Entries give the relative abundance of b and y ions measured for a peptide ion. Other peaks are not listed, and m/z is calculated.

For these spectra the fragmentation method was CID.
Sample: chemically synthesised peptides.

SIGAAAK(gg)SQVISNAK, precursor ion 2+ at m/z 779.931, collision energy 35
258.145 5 b3
329.182 13 b4
332.193 9 y3
357.201 14 b7^2
380.222 1 y7^2
400.219 5 b5
400.717 7 b8^2
419.225 48 y4
423.738 1 y8^2
464.746 1 b9^2
471.256 4 b6
514.280 5 b10^2
532.309 38 y5
544.807 8 y9^2
570.822 3 b11^2
580.325 14 y10^2
614.338 8 b12^2
615.844 69 y11^2
631.377 25 y6
651.362 14 y12^2
671.360 17 b13^2
679.873 100 y13^2
706.878 14 b14^2
713.394 46 b7
736.415 16 y14^2
759.436 20 y7
800.426 10 b8
846.468 91 y8
928.485 10 b9
1027.553 21 b10
1088.606 42 y9
1140.637 44 b11
1159.643 39 y10
1227.669 9 b12
1230.680 42 y11
1301.717 2 y12
1341.712 6 b13
1358.739 5 y13
1412.749 7 b14

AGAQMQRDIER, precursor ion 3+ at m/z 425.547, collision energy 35
129.066 4 b2
175.119 1 y1
200.103 9 b3
266.640 2 y4^2
304.162 5 y2
328.162 5 b4
344.690 11 y5^2
408.720 23 y6^2
417.246 8 y3
459.202 3 b5
474.240 43 y7^2
486.240 2 b9^2
532.273 4 y4
538.269 76 y8^2
550.761 2 b10^2
573.788 90 y9^2
587.261 2 b6
602.299 100 y10^2

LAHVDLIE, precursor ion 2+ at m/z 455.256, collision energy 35
148.060 30 y1
261.145 7 y2
381.729 16 b7^2
421.256 1 b4
536.283 1 b5
649.367 18 b6
762.451 100 b7

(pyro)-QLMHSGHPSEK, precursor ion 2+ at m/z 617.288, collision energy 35
225.123 2 b2
276.155 4 y2
327.664 9 y6^2
356.164 5 b3
363.187 9 y3
387.671 1 b7^2
436.198 1 b8^2
439.709 30 y8^2
460.240 99 y4
479.714 6 b9^2
493.223 61 b4
505.230 11 y9^2
544.235 25 b10^2
561.772 4 y10^2
580.255 29 b5
597.299 18 y5
637.276 66 b6
654.321 31 y6
741.353 72 y7
774.335 100 b7
871.388 3 b8
878.411 9 y8
958.420 5 b9
1087.463 16 b10

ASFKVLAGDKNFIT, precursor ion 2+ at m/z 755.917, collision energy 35
233.150 1 y2
434.240 4 b4
533.308 16 b5
566.311 4 b11^2
603.348 3 y11^2
622.356 13 y5
639.846 19 b12^2
646.392 37 b6
676.882 8 y12^2
696.388 100 b13^2
717.429 31 b7
720.398 2 y13^2
737.383 2 y6
774.451 4 b8
794.404 14 y7
865.441 16 y8
889.478 20 b9
978.525 15 y9
1017.573 6 b10
1077.594 8 y10
1131.616 4 b11
1278.684 6 b12

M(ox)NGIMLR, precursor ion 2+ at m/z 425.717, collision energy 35
175.119 23 y1
262.086 38 b2
288.203 33 y2
295.178 10 y5^2
319.107 15 b3
419.243 100 y3
432.191 8 b4
532.328 28 y4
563.232 3 b5
589.349 77 y5
676.316 5 b6
703.392 10 y6

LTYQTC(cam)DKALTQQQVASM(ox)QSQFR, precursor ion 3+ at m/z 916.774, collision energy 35
322.187 16 y2
450.246 12 y3
485.724 2 y8^2
506.261 4 b4
535.258 4 y9^2
537.278 27 y4
599.288 9 y10^2
607.309 2 b5
648.319 6 b11^2
663.317 6 y11^2
665.337 28 y5
712.348 9 b12^2
727.346 13 y12^2
767.339 11 b6
776.377 18 b13^2
777.870 25 y13^2
812.372 24 y6
834.412 12 y14^2
840.406 48 b14^2
869.931 5 y15^2
882.366 17 b7
889.941 64 b15^2
899.404 100 y7
925.459 7 b16^2
933.978 6 y16^2
968.975 6 b17^2
970.441 91 y8
991.492 8 y17^2
1010.461 5 b8
1042.493 11 b18^2
1069.510 33 y9
1071.507 14 y18^2
1081.498 11 b9
1106.522 30 b19^2
1122.031 10 y19^2
1150.038 22 b20^2
1186.060 6 y20^2
1194.582 27 b10
1197.568 19 y10
1214.068 45 b21^2
1267.592 6 y21^2
1287.602 29 b22^2
1295.630 12 b11
1325.627 6 y11
1423.689 12 b12
1551.747 4 b13
1554.733 2 y13
1679.806 3 b14
1778.874 2 b15
1849.911 1 b16